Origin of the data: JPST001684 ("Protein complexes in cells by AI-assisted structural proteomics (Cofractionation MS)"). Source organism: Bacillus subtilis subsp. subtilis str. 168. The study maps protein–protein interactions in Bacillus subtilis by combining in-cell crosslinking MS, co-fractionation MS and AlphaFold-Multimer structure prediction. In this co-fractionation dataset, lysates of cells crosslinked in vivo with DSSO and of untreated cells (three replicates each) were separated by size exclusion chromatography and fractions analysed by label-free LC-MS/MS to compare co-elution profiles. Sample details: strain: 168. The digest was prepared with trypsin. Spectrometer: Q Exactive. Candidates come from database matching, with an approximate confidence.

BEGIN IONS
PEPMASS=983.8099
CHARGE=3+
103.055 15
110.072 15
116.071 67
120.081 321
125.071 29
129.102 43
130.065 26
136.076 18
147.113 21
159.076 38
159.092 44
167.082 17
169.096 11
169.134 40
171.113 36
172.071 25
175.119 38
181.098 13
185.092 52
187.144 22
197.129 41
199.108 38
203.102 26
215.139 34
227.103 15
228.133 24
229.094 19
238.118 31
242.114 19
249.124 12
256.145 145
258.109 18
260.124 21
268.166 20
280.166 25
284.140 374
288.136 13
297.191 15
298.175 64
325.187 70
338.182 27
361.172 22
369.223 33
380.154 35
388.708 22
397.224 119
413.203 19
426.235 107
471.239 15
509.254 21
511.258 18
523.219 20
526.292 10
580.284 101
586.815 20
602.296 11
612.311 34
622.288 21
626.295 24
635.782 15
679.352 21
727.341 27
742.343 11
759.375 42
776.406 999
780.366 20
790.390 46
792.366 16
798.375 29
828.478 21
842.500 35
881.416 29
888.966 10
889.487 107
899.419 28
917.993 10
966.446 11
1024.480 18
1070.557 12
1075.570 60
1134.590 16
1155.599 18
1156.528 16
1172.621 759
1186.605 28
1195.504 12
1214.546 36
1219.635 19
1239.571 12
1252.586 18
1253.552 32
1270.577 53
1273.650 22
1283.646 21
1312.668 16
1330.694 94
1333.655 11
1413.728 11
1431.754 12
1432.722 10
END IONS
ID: TPVQWDATE(+14.02)NGGFTTGTPWIPVAGNYR (strong, 90%)
Molecular formula: C134H193N35O41; Theoretical neutral mass: 2948.4093 Da; Precursor error: -0.5 ppm; Matched intensity: 83%; Bonds covered: 20 of 26; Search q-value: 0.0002; From protein: Trehalose-6-phosphate hydrolase (treA, P39795); Position in protein: 419-445; Taxon: Bacillus subtilis; Measured neutral mass: 2948.408 Da
Peak assignments:
- 776.406: y(7)
- 1172.621: y(10)
- 284.140: internal PW
- 120.081: imm. F
- 256.145: internal PW-CO
- 397.224: internal PWI
- 426.235: b(4)
- 889.487: y(8)
- 580.284: y(5)
- 1330.694: y(12)
- 325.187: internal PVQ
- 298.175: b(3)
- 1075.570: y(9)
- 1270.577: b(12)
- 185.092: internal TT-H2O
- 159.092: imm. W
- 759.375: y(7)-NH3
- 197.129: internal PV
- 169.134: internal PV-CO
- 199.108: b(2)
- 159.076: internal TG
- 175.119: y(1)
- 171.113: a(2)
- 612.311: b(5)
- 1253.552: b(12)-NH3
- 798.375: b(7)
- 881.416: b(8)-H2O
- 899.419: b(8)
- 338.182: y(2)
- 727.341: b(6)
- 203.102: internal TT
- 172.071: internal NG
- 280.166: b(3)-H2O
- 228.133: internal VQ
- 626.295: internal PVQWD
- 388.708: y(7)^2+
- 361.172: internal TTGT
- 509.254: y(4)
- 679.352: y(6)
- 260.124: internal TTG
- 268.166: internal PVA
- 780.366: b(7)-H2O
- 586.815: y(10)^2+
- 229.094: internal NGG
- 242.114: internal TTG-H2O
- 136.076: imm. Y
- 258.109: internal E(+14.02)N
- 1024.480: b(9)-H2O
- 1155.599: y(10)-NH3
- 1312.668: y(12)-H2O
- 1156.528: b(10)
- 181.098: b(2)-H2O
- 249.124: internal FT
- 1431.754: y(13)
- 1413.728: y(13)-H2O
- 602.296: internal PVAGNY